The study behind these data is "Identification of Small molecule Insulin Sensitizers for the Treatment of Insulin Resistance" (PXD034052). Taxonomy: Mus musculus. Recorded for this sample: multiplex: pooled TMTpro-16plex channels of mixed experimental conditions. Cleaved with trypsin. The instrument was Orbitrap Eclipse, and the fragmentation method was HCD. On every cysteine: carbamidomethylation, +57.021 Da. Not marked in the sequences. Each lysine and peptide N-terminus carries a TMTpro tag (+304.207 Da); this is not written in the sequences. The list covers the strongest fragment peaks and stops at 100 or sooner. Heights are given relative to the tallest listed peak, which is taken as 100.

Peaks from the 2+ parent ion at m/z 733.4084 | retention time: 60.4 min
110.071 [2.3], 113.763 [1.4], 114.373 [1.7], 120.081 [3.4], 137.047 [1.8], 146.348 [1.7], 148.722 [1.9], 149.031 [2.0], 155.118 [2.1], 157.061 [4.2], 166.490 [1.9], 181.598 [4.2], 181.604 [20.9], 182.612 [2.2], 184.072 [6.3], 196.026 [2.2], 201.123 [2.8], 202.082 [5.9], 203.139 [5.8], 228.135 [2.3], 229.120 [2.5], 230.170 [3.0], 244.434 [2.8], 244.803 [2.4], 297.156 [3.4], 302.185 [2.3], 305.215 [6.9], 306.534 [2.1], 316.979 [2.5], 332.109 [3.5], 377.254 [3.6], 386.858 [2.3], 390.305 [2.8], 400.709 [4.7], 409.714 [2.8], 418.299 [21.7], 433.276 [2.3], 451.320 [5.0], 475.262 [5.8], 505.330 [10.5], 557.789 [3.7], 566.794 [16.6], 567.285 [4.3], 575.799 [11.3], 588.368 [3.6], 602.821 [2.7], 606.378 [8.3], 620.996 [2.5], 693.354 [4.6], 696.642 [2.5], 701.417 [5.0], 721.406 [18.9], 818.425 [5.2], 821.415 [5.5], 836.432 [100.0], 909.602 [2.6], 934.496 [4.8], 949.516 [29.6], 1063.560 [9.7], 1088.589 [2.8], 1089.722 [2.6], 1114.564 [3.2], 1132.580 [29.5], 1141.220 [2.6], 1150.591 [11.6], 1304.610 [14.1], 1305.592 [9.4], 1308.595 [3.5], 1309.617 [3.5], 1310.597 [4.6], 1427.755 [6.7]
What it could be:
1. LSTDDLNSLIA 0.99
Formula: C57[13C]7H109N13[15N]2O23 | Theoretical neutral mass: 1464.7996 Da | Matched intensity: 57% | Bond coverage: 9 of 10 | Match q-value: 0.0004 | Taxon: Mus musculus | Order taken from the database: I10-A11
Peak identities: 184.072 is int(NS-H2O), 201.123 is int(SL), 202.082 is int(NS), 203.139 is y2, 228.135 is int(LN), 229.120 is int(DL), 305.215 is whole tag, 332.109 is int(TDD), 390.305 is a1, 418.299 is b1, 505.330 is b2, 588.368 is b3-H2O, 606.378 is b3, 721.406 is b4, 818.425 is b5-H2O, 836.432 is b5, 949.516 is b6, 1063.560 is b7, 1132.580 is b8-H2O, 1150.591 is b8